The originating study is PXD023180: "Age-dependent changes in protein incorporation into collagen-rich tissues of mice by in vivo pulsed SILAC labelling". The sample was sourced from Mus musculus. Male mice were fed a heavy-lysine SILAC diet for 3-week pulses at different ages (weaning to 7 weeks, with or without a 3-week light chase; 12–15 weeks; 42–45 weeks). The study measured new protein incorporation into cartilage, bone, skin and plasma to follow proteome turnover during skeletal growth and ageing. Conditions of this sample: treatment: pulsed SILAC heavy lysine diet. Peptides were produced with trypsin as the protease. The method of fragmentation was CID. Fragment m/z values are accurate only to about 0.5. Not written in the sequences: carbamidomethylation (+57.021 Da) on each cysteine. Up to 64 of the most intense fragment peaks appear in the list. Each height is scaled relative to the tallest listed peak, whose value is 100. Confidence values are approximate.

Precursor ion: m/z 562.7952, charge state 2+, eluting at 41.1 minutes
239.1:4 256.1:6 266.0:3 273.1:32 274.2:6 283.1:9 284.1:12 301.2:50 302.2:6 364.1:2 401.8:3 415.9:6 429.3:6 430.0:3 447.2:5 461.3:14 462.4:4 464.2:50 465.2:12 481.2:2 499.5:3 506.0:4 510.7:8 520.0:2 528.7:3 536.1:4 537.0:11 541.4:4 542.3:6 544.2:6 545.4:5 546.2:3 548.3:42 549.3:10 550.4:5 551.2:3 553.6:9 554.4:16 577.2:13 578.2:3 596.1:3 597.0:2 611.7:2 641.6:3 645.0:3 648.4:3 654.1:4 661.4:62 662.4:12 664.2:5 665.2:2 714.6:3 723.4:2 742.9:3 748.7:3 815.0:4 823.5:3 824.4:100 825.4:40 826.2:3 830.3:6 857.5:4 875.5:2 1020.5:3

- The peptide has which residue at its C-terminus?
  Lysine (K).

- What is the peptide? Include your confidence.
  1. NWYISPNPK[Label:13C(6)] (very strong, 99%)

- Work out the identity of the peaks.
  824.4,y7
661.4,y6
301.2,b2
464.2,b3
548.3,y5
825.4,y7 iso1
273.1,a2
461.3,y4
577.2,b4
662.4,y6 iso1
284.1,b2-NH3
465.2,b3 iso1
549.3,y5 iso1
283.1,b2-H2O
553.6,p-H2O++
447.2,b3-NH3
462.4,y4 iso1
857.5,b7-H2O
578.2,b4 iso1
364.1,y3
875.5,b7

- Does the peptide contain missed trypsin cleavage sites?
  Zero missed sites.